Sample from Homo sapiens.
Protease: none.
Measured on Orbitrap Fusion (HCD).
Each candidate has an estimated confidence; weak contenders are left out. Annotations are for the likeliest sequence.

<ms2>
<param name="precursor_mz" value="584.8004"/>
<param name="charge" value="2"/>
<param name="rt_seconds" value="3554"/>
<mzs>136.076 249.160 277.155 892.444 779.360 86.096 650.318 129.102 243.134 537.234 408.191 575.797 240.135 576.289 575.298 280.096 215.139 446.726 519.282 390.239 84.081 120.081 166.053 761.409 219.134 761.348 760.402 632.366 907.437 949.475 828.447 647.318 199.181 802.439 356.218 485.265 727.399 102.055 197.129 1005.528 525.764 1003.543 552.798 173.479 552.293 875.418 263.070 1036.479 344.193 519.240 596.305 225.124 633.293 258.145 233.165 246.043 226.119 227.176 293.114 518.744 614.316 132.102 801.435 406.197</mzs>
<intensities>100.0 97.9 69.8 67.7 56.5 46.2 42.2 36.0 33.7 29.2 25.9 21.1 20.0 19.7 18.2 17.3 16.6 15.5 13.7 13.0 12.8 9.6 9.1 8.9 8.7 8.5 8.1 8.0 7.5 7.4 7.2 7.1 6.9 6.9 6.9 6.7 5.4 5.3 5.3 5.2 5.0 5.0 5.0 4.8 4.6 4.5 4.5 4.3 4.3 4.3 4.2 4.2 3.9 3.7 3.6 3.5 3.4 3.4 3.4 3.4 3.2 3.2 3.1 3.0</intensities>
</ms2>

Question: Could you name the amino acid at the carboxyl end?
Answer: Methionine, M.

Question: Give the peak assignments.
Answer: 166.053 (y_1); 280.096 (y_2); 408.191 (y_3); 537.234 (y_4); 650.318 (y_5); 779.360 (y_6); 892.444 (y_7); 446.726 (y_7(2+)); 1005.528 (y_8); 277.155 (b_2); 390.239 (b_3); 519.282 (b_4); 632.366 (b_5); 761.409 (b_6); 1003.543 (b_8); 263.070 (y_2-NH3); 344.193 (y_3-CH4SO); 633.293 (y_5-NH3); 761.348 (y_6-H2O); 828.447 (y_7-CH4SO); 875.418 (y_7-NH3); 249.160 (a_2); 552.798 (precursor-CH4SO(2+)); 575.797 (precursor-H2O(2+)); 576.289 (precursor-NH3(2+)); 199.181 (int. LI-CO); 215.139 (int. IE-CO); 225.124 (int. IE-H2O); 227.176 (int. LI); 240.135 (int. EK-H2O); 243.134 (int. IE); 258.145 (int. EK); 356.218 (int. LIE); 84.081 (immonium K-NH3); 86.096 (immonium L/I); 102.055 (immonium E); 136.076 (immonium Y)

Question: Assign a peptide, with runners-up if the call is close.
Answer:
1) YLIELEKNM[Oxidation], 99%

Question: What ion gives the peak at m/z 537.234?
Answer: The signal at m/z 537.234 corresponds to y_4, namely the last 4 residues (EKNM), charge 1+.